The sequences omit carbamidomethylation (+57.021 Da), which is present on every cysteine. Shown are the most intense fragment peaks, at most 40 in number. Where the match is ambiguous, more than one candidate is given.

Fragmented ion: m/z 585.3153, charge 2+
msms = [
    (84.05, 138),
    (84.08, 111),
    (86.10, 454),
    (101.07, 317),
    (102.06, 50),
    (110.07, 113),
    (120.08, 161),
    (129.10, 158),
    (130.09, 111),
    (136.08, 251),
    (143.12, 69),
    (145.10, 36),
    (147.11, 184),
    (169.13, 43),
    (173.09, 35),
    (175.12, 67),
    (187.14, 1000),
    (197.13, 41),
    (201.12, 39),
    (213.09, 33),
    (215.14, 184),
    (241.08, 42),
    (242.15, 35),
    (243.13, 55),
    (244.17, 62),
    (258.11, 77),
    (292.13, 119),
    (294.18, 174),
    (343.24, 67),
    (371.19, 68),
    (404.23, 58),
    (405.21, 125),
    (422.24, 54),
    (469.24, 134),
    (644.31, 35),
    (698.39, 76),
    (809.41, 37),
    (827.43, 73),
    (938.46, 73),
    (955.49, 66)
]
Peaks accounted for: {"147.11": "y1 +K", "294.18": "y2 +F", "422.24": "y3 +Q", "698.39": "y5 +IY", "827.43": "y6 +E", "955.49": "y7 +Q", "215.14": "b2 +TL", "129.10": "y1-H2O", "130.09": "y1-NH3", "404.23": "y3-H2O", "405.21": "y3-NH3", "938.46": "y7-NH3", "469.24": "y7-H2O^2", "197.13": "b2-H2O", "187.14": "a2", "242.15": "internal LQ", "243.13": "internal EI", "258.11": "internal QE", "292.13": "internal YQ", "84.05": "E-H2O immonium", "84.08": "K-NH3 immonium", "86.10": "L/I immonium", "101.07": "Q immonium", "102.06": "E immonium", "120.08": "F immonium", "136.08": "Y immonium"}
Best match: TLQEIYQFK - 99%
PTMs: none | Molecular formula: C55H84N12O16 | Mass error: +2.8 ppm | Matched intensity: 85% | Cleavages seen: 6 of 8 | Protein match: Putative UDP-glucuronosyltransferase ugt-58 (ugt-58, Q20086) | Position in protein: 79-87 | Species: Caenorhabditis elegans | Stretches of unproven order: T1-L2, I5-Y6

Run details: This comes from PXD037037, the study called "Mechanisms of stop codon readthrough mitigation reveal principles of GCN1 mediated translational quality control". The study's record names Caenorhabditis elegans and Homo sapiens. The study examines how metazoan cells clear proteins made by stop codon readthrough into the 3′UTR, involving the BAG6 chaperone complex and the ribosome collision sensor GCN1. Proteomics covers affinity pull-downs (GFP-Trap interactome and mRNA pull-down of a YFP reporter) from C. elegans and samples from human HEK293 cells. The digestion used trypsin. Peptides were fragmented with HCD and the spectra were recorded on Q Exactive HF.